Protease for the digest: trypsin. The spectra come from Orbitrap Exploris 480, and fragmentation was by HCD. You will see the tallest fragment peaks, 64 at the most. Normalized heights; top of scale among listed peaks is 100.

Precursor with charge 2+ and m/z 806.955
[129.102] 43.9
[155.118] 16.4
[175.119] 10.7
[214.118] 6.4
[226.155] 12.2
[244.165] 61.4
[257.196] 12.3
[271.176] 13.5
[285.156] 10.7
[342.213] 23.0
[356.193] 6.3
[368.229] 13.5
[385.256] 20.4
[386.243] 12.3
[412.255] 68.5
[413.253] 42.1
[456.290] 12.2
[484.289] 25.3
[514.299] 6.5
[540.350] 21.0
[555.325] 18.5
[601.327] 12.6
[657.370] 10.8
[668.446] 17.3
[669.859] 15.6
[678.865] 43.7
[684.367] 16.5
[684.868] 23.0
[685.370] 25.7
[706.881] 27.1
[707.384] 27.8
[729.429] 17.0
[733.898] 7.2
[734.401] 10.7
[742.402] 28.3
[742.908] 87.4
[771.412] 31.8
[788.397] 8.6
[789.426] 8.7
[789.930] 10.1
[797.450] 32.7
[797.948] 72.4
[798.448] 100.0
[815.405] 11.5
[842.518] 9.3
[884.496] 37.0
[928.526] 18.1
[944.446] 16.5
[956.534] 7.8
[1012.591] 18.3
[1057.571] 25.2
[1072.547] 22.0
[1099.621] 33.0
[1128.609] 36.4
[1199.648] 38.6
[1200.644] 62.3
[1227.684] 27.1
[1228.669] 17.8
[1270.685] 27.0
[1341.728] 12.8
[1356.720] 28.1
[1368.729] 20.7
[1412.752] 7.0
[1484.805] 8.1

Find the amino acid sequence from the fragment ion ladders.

Neutral mass 1611.895 Da (precursor m/z 806.955, 2+).

y series, C-terminal residue first, counted from water plus a proton (19.018):
y1 175.119: +156.101 = R
y3 385.256: +210.137 = a gap that may be L/I + P (this step gives no order)
y4 456.290: +71.034 = A
y6 657.370: +201.080 = a gap that may be N + S (this step gives no order)
y7 771.412: +114.042 = N
y8 884.496: +113.084 = L/I
y9 1012.591: +128.095 = K
y10 1099.621: +87.030 = S
y11 1227.684: +128.063 = Q
y12 1356.720: +129.036 = E
y13 1484.805: +128.085 = K
Between the last y ion and the whole peptide (MH+): 128.10 = K

b series (read from the N-terminus; start 1.007, a proton):
b2 257.196: +256.189 = maybe K + K
b3 386.243: +129.047 = E
b4 514.299: +128.056 = Q
b5 601.327: +87.028 = S
b6 729.429: +128.102 = K
b7 842.518: +113.089 = L/I
b(n) 1228.669: +386.151 = a stretch that the mass alone does not identify
Step from the final b ion to the whole peptide (MH+ - H2O): 366.22 = a stretch that the mass alone does not identify

Reading, N- to C-terminus: KKEQSKLN<201.080>A<210.137>R (unresolved stretches are given as masses). Read L as L or I.

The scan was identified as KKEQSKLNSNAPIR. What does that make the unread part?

201.080: SN, 201.075 by calculation
210.137: PI, 210.137 by calculation
Calculated mass 1611.906 Da; observed 1611.895 Da.

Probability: 0.90
Peak identities: 175.119 -> y1 | 257.196 -> b2 | 271.176 -> y2-NH3 | 368.229 -> b3-H2O | 385.256 -> y3 | 386.243 -> b3 | 413.253 -> b7-NH3 2+ | 456.290 -> y4 | 514.299 -> b4 | 601.327 -> b5 | 657.370 -> y6 | 669.859 -> y12-H2O 2+ | 678.865 -> y12 2+ | 729.429 -> b6 | 733.898 -> y13-H2O 2+ | 734.401 -> y13-NH3 2+ | 742.908 -> y13 2+ | 771.412 -> y7 | 797.948 -> parent-H2O 2+ | 798.448 -> parent-NH3 2+ | 842.518 -> b7 | 884.496 -> y8 | 956.534 -> b8 | 1012.591 -> y9 | 1099.621 -> y10 | 1227.684 -> y11 | 1228.669 -> b11 | 1356.720 -> y12 | 1484.805 -> y13
Probable second peptide in the scan: KAAAAAAEMEKKPAPK [z=2] - 244.165 -> y2 | 342.213 -> b4 | 412.255 -> y4 | 484.289 -> b6 | 540.350 -> y5 | 555.325 -> b7 | 668.446 -> y6 | 684.367 -> b8 | 815.405 -> b9 | 928.526 -> y8 | 944.446 -> b10 | 1057.571 -> y9 | 1072.547 -> b11 | 1128.609 -> y10 | 1199.648 -> y11 | 1200.644 -> b12 | 1270.685 -> y12 | 1341.728 -> y13 | 1368.729 -> b14 | 1412.752 -> y14